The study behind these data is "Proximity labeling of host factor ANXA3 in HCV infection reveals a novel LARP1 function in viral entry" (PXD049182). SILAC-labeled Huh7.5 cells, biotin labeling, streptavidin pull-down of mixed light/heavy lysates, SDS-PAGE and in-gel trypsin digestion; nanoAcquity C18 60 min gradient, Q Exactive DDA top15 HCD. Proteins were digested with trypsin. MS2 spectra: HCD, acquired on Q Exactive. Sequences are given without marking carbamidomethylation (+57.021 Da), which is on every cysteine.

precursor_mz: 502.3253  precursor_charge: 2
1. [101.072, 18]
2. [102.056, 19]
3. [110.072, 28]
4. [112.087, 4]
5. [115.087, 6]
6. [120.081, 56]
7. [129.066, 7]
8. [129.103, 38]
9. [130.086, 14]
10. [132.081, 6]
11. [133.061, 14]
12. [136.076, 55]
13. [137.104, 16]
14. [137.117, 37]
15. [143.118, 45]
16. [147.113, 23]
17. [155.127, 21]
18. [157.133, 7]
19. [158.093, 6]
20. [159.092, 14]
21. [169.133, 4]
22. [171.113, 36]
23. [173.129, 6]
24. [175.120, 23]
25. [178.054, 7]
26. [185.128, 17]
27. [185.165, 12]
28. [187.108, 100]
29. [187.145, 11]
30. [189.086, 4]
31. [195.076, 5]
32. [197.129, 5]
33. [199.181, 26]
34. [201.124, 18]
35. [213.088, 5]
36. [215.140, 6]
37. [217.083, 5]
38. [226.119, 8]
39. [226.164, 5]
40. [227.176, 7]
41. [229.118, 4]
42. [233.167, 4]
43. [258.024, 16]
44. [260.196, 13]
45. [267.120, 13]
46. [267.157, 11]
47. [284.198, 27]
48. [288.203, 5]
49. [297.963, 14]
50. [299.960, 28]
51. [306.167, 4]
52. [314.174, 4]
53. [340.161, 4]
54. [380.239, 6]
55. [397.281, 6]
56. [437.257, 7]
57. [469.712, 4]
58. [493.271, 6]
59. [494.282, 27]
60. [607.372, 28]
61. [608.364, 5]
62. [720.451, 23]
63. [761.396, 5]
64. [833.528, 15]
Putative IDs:
- AVILIGGPQK[Label:13C(6)15N(2)] - 99%
Chemical formula: C40[13C]6H82N10[15N]2O12; Calculated mass: 1002.6317 Da; Intensity explained: 29%; Bond coverage: 7 of 9
Peak annotations:
- 101.072: imm(Q)
- 137.117: y1-H2O
- 143.118: a2
- 155.127: y1
- 171.113: b2
- 284.198: b3
- 340.161: GGPQ internal
- 380.239: y3
- 397.281: b4
- 437.257: y4
- 494.282: y5
- 607.372: y6
- 720.451: y7
- 833.528: y8